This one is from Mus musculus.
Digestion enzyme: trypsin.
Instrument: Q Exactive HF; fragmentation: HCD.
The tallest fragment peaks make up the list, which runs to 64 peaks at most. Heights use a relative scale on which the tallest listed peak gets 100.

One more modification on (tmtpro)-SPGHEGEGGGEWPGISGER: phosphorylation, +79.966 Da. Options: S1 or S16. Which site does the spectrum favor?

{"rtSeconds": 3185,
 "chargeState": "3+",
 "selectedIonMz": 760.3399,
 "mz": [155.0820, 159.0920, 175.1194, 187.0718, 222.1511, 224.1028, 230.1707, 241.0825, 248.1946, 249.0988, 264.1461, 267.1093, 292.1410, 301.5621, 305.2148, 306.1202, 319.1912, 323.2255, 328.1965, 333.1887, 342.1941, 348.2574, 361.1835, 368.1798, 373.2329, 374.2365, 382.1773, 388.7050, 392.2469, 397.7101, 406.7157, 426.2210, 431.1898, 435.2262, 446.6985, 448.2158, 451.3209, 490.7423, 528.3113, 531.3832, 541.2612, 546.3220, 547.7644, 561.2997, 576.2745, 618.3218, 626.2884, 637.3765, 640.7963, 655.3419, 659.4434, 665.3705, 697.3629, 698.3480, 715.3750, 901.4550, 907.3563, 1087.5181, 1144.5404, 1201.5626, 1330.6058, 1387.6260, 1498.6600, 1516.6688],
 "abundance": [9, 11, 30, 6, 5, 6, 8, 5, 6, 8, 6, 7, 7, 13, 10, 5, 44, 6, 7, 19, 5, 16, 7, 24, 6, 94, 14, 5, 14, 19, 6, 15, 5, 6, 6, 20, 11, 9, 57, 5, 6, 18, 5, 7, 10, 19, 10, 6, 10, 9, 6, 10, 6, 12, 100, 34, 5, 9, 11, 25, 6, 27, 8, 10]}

(tmtpro)-S(ph)PGHEGEGGGEWPGISGER, modified at S1. Localization to S1 is in line with y7 at 715.3750, y8 at 901.4550 and y14 at 1387.6260; localization to S16 is not.

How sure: almost certain
Fragment matches: 155.0820 [PG internal]; 159.0920 [immonium W]; 175.1194 [y1]; 187.0718 [EG internal]; 249.0988 [HE-18 internal]; 267.1093 [HE internal]; 292.1410 [PGH internal]; 305.2148 [intact tag]; 333.1887 [b4-98^2]; 361.1835 [y3]; 382.1773 [b4^2]; 397.7101 [b5-98^2]; 426.2210 [b6-98^2]; 431.1898 [y4-17]; 446.6985 [b5^2]; 448.2158 [y4]; 490.7423 [b7-98^2]; 528.3113 [b3-98]; 541.2612 [PGISGE internal]; 547.7644 [b9-98^2]; 561.2997 [y5]; 576.2745 [b10-98^2]; 618.3218 [y6]; 626.2884 [b3]; 640.7963 [b11-98^2]; 665.3705 [b4-98]; 697.3629 [y7-18]; 698.3480 [y7-17]; 715.3750 [y7]; 901.4550 [y8]; 1087.5181 [y10]; 1144.5404 [y11]; 1201.5626 [y12]; 1330.6058 [y13]; 1387.6260 [y14]; 1498.6600 [y15-18]; 1516.6688 [y15]